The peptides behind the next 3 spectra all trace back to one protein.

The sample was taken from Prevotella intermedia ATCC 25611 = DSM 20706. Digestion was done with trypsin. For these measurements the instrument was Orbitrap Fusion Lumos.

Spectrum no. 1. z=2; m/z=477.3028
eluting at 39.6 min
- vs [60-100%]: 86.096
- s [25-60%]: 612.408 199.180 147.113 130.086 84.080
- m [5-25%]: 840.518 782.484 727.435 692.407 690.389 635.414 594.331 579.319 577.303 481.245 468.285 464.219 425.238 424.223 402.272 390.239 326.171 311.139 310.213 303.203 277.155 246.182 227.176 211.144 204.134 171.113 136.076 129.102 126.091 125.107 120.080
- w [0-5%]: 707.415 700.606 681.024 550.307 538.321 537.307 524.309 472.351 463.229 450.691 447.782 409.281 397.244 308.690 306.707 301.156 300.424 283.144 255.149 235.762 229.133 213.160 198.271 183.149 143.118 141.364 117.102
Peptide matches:
#1 ILDPLVVGK [firm]
Annotated peaks: 86.096: immonium L/I, 199.180: a2, 147.113: y1, 612.408: y6, 130.086: y1-NH3, 84.080: immonium K-NH3, 129.102: y1-H2O, 727.435: y7, 326.171: internal-LDP, 303.203: y3, 227.176: b2, 425.238: internal-DPLV, 310.213: internal-PLV, 402.272: y4, 211.144: internal-PL, 840.518: y8, 204.134: y2, 306.707: y6++, 213.160: internal-LV, 409.281: internal-PLVV, 183.149: internal-PL-CO

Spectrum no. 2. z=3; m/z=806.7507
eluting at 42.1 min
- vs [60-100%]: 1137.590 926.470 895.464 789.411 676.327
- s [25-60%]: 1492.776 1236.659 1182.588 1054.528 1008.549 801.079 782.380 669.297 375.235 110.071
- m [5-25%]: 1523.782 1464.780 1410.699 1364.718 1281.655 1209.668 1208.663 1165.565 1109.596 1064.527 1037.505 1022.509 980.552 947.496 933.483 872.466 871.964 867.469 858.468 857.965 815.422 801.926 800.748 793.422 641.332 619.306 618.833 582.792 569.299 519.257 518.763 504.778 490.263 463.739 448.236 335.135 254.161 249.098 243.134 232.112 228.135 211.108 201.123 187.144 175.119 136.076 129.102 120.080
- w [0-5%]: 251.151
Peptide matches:
#1 RPNGEDLIIEVQQHIGEDTVR [firm]
Annotated peaks: 676.327: y6, 895.464: b8, 926.470: y8, 789.411: y7, 1137.590: b10, 782.380: b7, 1054.528: y9, 375.235: y3, 1008.549: b9, 110.071: immonium H, 669.297: b6, 801.079: prec-NH3+++, 1182.588: y10, 1492.776: b13, 1236.659: b11, 569.299: b10++, 1364.718: b12, 175.119: y1, 463.739: y8++, 815.422: b14++, 1037.505: y9-NH3, 504.778: b9++, 1165.565: y10-NH3, 243.134: internal-IE, 1281.655: y11, 490.263: y4, 641.332: y11++, 1109.596: a10, 448.236: b8++, 872.466: b15++ isotope, 1410.699: y12, 867.469: a8, 519.257: y9-NH3++, 800.748: prec-H2O+++, 518.763: y9-H2O++, 871.964: b15++, 228.135: internal-VQ, 1022.509: b18++, 582.792: y10-H2O++, 254.161: b2, 618.833: b11++, 1464.780: a13, 980.552: a9, 1523.782: y13, 1064.527: b19-NH3++, 201.123: internal-TV, 1209.668: a11 isotope, 1208.663: a11, 619.306: y5, 251.151: internal-HI

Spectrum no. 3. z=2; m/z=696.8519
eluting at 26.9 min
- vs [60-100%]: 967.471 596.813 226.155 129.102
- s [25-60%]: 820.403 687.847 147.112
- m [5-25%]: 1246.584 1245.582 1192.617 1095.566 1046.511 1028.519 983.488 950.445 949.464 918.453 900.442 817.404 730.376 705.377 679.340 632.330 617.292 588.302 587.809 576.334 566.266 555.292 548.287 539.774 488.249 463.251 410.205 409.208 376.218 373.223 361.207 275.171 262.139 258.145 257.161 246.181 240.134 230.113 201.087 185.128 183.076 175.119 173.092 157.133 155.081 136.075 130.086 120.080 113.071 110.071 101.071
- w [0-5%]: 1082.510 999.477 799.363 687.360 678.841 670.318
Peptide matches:
#1 EAPKFDELSTQK [firm]
Annotated peaks: 596.813: y10++, 967.471: y8, 129.102: y1-H2O, 226.155: internal-PK, 147.112: y1, 687.847: prec-H2O++, 820.403: y7, 173.092: a2, 1192.617: y10, 548.287: y9++, 463.251: y4, 1095.566: y9, 130.086: y1-NH3, 730.376: internal-PKFDEL, 258.145: y2-NH3, 705.377: y6, 275.171: y2, 376.218: y3, 576.334: y5, 257.161: y2-H2O, 201.087: b2, 617.292: internal-PKFDE, 632.330: y11++, 488.249: internal-PKFD, 120.080: immonium F, 555.292: b5-H2O, 373.223: internal-PKF, 409.208: b4-NH3, 183.076: b2-H2O, 949.464: y8-H2O, 588.302: y10-NH3++, 101.071: immonium Q, 230.113: internal-TQ, 587.809: y10-H2O++, 1246.584: b11, 950.445: y8-NH3, 539.774: y9-NH3++, 687.360: y6-H2O, 670.318: b6-H2O, 799.363: b7-H2O, 999.477: b9-H2O

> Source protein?
ATP synthase subunit beta (atpD, A0A0H5B424).

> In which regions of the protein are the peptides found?
RPNGEDLIIEVQQHIGEDTVR (42-62), EAPKFDELSTQK (122-133), ILDPLVVGK (386-394).

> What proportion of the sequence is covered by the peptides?
42 of its 508 residues (8%).